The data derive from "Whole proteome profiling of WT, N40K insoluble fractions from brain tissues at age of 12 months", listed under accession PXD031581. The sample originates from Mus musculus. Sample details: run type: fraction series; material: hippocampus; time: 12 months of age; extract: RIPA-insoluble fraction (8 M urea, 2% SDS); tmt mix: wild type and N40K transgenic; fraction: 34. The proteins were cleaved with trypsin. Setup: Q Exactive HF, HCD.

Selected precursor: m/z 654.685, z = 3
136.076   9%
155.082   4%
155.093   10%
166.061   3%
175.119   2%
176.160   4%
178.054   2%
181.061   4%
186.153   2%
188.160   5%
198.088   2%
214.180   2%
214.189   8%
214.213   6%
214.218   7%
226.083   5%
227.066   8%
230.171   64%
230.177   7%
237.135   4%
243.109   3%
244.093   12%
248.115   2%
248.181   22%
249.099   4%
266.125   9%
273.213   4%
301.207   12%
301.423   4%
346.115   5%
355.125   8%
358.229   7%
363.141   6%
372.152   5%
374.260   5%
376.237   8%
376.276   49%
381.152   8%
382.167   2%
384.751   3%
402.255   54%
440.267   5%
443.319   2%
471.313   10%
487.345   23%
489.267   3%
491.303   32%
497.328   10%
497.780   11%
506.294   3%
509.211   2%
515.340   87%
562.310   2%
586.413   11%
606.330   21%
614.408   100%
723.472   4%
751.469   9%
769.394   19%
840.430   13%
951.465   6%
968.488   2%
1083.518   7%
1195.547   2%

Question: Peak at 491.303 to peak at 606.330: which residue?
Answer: The gap comes to 115.027. The residue that fits is aspartate (D), residue mass 115.027.

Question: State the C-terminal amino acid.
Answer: Lysine [K].

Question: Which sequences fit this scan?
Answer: (tmt)-ATIVHQDQAYDDK(tmt) (confident, 99%)

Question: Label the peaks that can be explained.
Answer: y1 = 376.276, y2 = 491.303, y3 = 606.330, y4 = 769.394, y5 = 840.430, y6 = 968.488, y7 = 1083.518, b1 = 301.207, b2 = 402.255, b3 = 515.340, b4 = 614.408, b5 = 751.469, b5^2+ = 376.237, b6^2+ = 440.267, b7^2+ = 497.780, y6-17 = 951.465, b3-18 = 497.328, b7-17^2+ = 489.267, a1 = 273.213, a2 = 374.260, a3 = 487.345, a4 = 586.413, a5 = 723.472, int(VH) = 237.135, int(QD) = 244.093, int(HQ) = 266.125, int(QDQ) = 372.152, int(HQD) = 381.152, int(HQDQ) = 509.211, Imm-Y = 136.076, whole tag = 230.171

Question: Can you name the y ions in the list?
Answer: y1, y2, y3, y4, y5, y6 and y7.

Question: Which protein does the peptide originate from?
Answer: Semaphorin-7A (Sema7a, Q9QUR8), residues 225 to 237.